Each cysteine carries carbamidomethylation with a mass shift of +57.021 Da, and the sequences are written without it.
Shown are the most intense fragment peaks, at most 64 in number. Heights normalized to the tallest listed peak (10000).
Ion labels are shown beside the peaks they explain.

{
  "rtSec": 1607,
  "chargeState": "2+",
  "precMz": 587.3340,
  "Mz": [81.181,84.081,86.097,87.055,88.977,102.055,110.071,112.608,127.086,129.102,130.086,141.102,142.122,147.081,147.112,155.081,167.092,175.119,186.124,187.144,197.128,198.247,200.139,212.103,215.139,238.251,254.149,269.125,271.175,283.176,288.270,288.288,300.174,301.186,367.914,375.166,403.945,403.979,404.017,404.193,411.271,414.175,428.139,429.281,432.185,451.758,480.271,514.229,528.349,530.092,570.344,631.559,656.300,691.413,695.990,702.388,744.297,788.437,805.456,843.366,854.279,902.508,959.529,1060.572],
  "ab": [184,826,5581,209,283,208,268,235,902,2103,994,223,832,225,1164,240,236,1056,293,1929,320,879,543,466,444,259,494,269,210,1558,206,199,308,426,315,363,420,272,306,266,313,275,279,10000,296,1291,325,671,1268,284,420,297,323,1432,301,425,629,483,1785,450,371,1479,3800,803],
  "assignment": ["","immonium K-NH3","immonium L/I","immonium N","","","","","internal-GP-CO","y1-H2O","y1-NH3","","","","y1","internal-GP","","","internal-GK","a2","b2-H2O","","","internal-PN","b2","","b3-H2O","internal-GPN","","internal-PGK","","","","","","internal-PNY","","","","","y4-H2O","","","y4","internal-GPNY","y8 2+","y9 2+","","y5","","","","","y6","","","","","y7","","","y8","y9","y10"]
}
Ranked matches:
1. ITGPNYVPGKK: confident
Theoretical neutral mass: 1172.6554 Da | Error: -1.6 ppm | Share of listed intensity explained: 75% | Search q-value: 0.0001 | Protein's organism: Schistosoma mansoni | Precursor neutral mass: 1172.653 Da

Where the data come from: Sampled organism(s): Schistosoma mansoni. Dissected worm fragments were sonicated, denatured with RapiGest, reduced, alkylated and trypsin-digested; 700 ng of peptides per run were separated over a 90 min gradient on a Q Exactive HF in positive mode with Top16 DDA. Sample details: material: esophageal fragment of adult worm; time: adult, 45 days after mouse infection. enzyme=trypsin. Instrument of acquisition: Q Exactive HF.